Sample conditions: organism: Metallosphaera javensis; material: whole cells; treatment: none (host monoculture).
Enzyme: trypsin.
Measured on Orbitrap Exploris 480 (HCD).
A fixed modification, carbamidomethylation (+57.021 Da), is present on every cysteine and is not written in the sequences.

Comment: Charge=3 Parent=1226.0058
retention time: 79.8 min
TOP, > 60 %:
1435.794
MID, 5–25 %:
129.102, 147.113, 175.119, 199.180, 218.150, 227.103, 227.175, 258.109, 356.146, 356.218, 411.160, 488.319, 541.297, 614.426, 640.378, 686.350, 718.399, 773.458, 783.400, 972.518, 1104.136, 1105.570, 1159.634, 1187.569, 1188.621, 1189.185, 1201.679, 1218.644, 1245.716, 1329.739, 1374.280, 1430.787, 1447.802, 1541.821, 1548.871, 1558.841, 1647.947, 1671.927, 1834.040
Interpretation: ILEQGGNAFDAAIAVSATLSVVIPHTSGLGGDGLLLAK 90%
Calculated monoisotopic mass: 3674.9883 Da; Precursor mass error: +2.0 ppm; Matched intensity: 56%; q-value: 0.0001; Neutral mass: 3674.996 Da
Annotation:
- 1435.794: y15
- 227.175: b2
- 199.180: a2
- 1548.871: y16
- 1834.040: y19
- 1647.947: y17
- 718.399: y15(2+)
- 614.426: y6
- 129.102: y1-H2O
- 1201.679: y13
- 783.400: b8
- 258.109: internal EQ
- 356.218: b3
- 1187.569: b12
- 541.297: b5
- 147.113: y1
- 218.150: y2